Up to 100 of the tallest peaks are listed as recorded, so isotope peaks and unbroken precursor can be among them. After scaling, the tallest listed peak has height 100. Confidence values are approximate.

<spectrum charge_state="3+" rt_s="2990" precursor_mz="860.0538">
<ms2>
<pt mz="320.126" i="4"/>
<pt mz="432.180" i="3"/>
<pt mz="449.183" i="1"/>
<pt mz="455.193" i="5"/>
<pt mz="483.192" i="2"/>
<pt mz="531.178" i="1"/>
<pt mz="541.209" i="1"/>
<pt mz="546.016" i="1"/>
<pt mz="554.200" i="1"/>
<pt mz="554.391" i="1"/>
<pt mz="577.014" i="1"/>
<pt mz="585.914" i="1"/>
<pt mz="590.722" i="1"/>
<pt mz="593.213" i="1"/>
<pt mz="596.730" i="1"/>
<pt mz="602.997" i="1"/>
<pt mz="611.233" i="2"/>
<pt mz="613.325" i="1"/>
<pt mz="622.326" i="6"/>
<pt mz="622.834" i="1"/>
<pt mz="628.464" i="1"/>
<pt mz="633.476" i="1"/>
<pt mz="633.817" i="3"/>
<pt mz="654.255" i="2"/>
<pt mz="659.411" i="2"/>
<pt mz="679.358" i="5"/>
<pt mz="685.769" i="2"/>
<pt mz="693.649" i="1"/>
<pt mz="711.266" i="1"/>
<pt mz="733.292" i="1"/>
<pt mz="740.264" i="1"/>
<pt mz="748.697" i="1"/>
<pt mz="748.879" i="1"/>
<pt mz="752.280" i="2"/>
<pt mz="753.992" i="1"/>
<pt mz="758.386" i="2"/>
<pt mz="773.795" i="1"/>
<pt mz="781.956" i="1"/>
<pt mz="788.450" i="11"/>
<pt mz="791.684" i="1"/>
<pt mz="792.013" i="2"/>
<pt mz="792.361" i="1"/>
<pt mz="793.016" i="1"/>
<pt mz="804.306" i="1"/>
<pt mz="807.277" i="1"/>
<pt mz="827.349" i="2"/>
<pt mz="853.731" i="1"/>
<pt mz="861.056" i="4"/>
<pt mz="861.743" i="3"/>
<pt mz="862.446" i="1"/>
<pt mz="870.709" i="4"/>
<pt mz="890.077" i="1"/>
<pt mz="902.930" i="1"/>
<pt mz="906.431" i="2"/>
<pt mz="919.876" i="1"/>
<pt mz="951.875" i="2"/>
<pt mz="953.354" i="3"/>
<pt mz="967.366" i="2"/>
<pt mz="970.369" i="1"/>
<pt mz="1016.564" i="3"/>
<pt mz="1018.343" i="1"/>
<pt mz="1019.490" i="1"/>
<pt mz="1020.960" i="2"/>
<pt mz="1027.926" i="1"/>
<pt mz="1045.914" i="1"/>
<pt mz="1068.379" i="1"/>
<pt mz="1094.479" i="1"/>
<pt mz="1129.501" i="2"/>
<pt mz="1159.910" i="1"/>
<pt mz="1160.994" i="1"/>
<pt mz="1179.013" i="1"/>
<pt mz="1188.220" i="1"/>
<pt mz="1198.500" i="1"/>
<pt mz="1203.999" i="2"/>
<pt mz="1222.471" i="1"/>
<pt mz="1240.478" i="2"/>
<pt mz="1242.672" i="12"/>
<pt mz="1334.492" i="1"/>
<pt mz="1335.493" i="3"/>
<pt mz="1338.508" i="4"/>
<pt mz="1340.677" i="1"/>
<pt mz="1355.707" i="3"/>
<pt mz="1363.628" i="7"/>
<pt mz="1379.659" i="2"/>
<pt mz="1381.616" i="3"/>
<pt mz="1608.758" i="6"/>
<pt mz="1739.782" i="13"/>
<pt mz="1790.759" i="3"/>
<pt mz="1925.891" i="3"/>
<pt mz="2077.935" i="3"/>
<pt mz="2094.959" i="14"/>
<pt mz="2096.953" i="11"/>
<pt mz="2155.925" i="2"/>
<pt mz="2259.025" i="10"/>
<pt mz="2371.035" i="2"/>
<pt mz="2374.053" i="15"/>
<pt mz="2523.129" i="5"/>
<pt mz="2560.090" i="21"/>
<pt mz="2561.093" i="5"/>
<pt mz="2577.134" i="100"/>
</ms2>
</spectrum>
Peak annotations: 320.126 -> b3, 449.183 -> YGNN internal, 455.193 -> a4, 483.192 -> b4, 633.817 -> y11++, 654.255 -> b6, 659.411 -> y6, 788.450 -> y7, 953.354 -> b9-NH3, 970.369 -> b9, 1016.564 -> y9, 1068.379 -> b10-NH3, 1179.013 -> y21-NH3++, 1198.500 -> b11, 1363.628 -> y12-NH3, 1608.758 -> y14, 1739.782 -> y15, 2077.935 -> y19-H2O, 2259.025 -> y20, 2374.053 -> y21
Putative peptide: GFDYGNNAMDINPEDIESVNVLK, carrying an aluminium ion in place of three protons (+23.958 Da) at an undetermined site (prob. 90%)
Organism: Flavobacterium johnsoniae
Measured neutral mass: 2577.140 Da

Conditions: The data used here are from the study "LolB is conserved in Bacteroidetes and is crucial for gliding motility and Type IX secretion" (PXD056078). Sampled organism(s): Flavobacterium johnsoniae. Proteins were cut into peptides with trypsin. The measurements were made on timsTOF Pro.